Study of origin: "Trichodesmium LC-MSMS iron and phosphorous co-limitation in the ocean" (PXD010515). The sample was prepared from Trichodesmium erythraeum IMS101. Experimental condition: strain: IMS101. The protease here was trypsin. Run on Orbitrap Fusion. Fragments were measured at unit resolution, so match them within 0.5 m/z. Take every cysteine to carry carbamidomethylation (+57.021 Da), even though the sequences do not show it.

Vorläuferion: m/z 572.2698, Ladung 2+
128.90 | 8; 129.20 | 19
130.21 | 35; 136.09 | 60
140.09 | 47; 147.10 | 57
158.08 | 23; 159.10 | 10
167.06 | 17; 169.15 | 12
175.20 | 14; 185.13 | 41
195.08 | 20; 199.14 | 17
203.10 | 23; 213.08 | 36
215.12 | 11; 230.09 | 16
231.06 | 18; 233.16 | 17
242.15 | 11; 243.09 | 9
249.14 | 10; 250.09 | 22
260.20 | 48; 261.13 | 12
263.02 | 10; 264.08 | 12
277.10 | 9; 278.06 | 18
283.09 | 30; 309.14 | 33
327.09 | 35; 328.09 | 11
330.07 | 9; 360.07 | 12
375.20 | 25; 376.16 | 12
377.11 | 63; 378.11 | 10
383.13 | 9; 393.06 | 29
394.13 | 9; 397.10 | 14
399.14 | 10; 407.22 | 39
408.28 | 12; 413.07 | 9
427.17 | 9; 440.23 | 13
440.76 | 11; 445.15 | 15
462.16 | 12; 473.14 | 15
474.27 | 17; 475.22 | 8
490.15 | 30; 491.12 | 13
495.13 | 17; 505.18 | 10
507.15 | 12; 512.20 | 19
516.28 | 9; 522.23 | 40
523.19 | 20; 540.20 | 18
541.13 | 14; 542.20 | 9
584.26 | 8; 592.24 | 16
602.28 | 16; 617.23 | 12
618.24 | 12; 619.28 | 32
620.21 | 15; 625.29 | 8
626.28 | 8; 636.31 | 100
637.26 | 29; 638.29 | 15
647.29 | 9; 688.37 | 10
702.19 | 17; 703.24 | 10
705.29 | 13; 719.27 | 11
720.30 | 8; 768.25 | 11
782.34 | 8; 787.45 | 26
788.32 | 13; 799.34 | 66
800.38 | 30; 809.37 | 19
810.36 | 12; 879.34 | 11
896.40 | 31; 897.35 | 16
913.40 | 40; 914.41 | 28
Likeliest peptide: ETNYNDFLK
Certainty: 99%
Mods: none
Chemical formula: C51H74N12O18
Monoisotopic mass: 1142.5244 Da
Precursor mass error: +0.6 ppm
Share of listed intensity explained: 36%
Bond coverage: 7 of 8
Protein's organism: Trichodesmium erythraeum
Observed mass: 1142.525 Da
Stretches of unproven order: E1-T2
Fragment annotation:
* 147.10 = y_1
* 260.20 = y_2
* 407.22 = y_3
* 522.23 = y_4
* 636.31 = y_5
* 799.34 = y_6
* 913.40 = y_7
* 231.06 = b_2
* 242.15 = y_2-H2O
* 505.18 = y_4-NH3
* 782.34 = y_6-NH3
* 213.08 = b_2-H2O
* 327.09 = b_3-H2O
* 490.15 = b_4-H2O
* 719.27 = b_6-H2O
* 203.10 = a_2
* 136.09 = immonium Y
* 408.28 = y_3 isotope
* 637.26 = y_5 isotope
* 800.38 = y_6 isotope
* 914.41 = y_7 isotope